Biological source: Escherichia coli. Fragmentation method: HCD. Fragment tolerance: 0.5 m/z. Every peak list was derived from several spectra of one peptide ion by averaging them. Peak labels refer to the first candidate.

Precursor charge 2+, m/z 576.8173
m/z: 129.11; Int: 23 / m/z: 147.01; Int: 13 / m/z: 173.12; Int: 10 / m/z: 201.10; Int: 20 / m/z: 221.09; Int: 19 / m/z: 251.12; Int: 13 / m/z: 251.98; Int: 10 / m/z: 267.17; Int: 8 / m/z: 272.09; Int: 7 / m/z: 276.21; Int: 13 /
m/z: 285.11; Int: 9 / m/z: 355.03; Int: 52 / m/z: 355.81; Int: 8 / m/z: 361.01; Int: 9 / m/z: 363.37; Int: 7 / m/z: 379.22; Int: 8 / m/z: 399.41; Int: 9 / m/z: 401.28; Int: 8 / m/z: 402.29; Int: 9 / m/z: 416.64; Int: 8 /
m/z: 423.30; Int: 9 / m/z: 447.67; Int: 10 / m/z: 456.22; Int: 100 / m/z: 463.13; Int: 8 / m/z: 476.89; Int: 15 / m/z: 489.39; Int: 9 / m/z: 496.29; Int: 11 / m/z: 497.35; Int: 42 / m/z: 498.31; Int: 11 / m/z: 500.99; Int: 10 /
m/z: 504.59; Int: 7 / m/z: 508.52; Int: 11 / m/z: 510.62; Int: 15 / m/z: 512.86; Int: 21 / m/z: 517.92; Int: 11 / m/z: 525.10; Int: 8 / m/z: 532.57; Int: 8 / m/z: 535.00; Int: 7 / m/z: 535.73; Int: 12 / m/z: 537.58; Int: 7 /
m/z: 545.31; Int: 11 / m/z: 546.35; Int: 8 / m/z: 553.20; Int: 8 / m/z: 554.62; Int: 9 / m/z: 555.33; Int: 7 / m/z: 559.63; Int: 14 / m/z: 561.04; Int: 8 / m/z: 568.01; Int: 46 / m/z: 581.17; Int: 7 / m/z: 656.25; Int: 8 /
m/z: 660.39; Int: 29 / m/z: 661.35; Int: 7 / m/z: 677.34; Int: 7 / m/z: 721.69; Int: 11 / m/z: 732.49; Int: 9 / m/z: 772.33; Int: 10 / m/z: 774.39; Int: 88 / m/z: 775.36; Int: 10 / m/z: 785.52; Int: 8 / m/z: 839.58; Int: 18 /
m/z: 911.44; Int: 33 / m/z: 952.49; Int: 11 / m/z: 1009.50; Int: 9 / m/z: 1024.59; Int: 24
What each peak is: [(272.09, "y2"), (497.35, "y4"), (660.39, "y5"), (774.39, "y6"), (911.44, "y7"), (456.22, "y7^2"), (1024.59, "y8"), (512.86, "y8^2"), (379.22, "b3"), (656.25, "b5"), (568.01, "p-H2O^2"), (498.31, "y4 iso1"), (661.35, "y5 iso1"), (775.36, "y6 iso1")]
Possible peptides:
- KLHNYPQPR (prob. 99%)
Chemical formula: C52H81N17O13; Monoisotopic mass: 1151.6200 Da; Protein match: Acyl-coenzyme A dehydrogenase (fadE, Q47146); Protein positions: 111-119